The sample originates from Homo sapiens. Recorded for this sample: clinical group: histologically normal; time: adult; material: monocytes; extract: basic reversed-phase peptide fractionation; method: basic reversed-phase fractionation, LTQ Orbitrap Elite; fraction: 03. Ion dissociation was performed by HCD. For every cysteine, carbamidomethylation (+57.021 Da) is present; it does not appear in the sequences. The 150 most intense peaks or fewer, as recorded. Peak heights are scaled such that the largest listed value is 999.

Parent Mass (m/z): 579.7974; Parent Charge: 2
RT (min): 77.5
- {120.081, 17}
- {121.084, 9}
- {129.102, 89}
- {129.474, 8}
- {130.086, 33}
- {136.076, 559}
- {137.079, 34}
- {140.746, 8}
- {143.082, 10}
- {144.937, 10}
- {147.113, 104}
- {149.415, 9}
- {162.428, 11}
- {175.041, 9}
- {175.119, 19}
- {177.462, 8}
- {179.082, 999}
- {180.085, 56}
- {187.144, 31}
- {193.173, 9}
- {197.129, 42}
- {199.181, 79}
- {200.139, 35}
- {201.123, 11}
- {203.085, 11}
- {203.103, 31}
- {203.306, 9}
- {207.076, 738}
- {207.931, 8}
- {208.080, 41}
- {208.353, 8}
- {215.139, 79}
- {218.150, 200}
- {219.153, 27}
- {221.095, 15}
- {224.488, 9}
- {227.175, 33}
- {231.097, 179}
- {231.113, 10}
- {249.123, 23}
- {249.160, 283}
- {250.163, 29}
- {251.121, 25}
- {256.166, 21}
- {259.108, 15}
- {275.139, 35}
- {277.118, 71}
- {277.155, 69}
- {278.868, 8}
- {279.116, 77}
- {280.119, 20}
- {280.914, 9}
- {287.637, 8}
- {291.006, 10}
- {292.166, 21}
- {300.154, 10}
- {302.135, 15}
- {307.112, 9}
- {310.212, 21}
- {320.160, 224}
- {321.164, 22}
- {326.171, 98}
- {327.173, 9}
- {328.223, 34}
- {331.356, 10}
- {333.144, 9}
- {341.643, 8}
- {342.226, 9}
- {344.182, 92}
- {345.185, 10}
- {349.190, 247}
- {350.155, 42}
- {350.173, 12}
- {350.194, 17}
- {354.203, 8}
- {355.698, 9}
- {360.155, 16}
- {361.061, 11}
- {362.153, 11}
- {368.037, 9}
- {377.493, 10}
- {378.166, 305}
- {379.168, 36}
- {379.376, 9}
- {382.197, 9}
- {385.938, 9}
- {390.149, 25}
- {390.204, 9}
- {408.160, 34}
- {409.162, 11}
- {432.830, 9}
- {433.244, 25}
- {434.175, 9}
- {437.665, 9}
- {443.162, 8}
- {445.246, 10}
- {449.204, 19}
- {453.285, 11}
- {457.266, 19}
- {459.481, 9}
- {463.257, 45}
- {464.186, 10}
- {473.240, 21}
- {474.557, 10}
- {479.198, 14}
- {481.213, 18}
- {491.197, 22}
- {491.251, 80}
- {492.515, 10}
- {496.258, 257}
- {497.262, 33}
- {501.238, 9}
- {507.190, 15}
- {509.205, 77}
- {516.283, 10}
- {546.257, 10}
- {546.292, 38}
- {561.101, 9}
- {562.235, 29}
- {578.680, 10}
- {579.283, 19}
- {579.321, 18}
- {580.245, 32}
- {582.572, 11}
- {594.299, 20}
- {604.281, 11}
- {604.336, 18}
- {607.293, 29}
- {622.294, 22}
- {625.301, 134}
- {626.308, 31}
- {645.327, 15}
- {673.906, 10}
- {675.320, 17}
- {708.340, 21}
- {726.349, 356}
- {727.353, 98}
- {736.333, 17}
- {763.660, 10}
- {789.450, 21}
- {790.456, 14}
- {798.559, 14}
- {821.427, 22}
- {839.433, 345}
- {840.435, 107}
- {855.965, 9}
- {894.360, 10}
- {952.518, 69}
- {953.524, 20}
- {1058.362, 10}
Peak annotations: y1 (147.113), y2 (218.150), y3 (349.190), y4 (496.258), y5 (625.301), y6 (726.349), y7 (839.433), y8 (952.518), b1 (207.076), b2 (320.160), b3 (433.244), y1-H2O (129.102), y1-NH3 (130.086), y2-H2O (200.139), y2-NH3 (201.123), y5-H2O (607.293), y6-H2O (708.340), y7-H2O (821.427), b4-H2O (516.283), b5-H2O (645.327), a1 (179.082), a2 (292.166), internal-IT-CO (187.144), internal-IT-H2O (197.129), internal-II-CO (199.181), internal-MA (203.085), internal-TE-CO (203.103), internal-IT (215.139), internal-II (227.175), internal-TE (231.097), internal-EF-CO (249.123), internal-FM-CO (251.121), internal-EF-H2O (259.108), internal-EF (277.118), internal-FM (279.116), internal-IIT-H2O (310.212), internal-ITE-H2O (326.171), internal-IIT (328.223), internal-ITE (344.182), internal-FMA (350.155), internal-TEF-H2O (360.155), internal-TEF (378.166), internal-EFM-H2O (390.149), internal-EFM (408.160), internal-IITE (457.266), internal-EFMA (479.198), internal-ITEF (491.251), internal-TEFM (509.205), imm. F (120.081), imm. Y (136.076), imm. Y 13C (137.079), a1 13C (180.085), b1 13C (208.080), y2 13C (219.153), internal-FM 13C (280.119), b2 13C (321.164), internal-ITE-H2O 13C (327.173), internal-ITE 13C (345.185), y3 13C (350.194), internal-TEF 13C (379.168), internal-EFM 13C (409.162), y4 13C (497.262), y5 13C (626.308), y6 13C (727.353), y7 13C (840.435), y8 13C (953.524)
Putative IDs:
- (carb)-YIITEFMAK (confidence 99%)
Modified residues: carbamylation on the N-terminus
Elemental formula: C54H83N11O15S
Monoisotopic mass: 1157.5791 Da
Error: +1.0 ppm
Bonds covered: 8 of 8
Source protein: Tyrosine-protein kinase HCK (HCK, P08631)
Residues: 330-338
Stretches of unproven order: none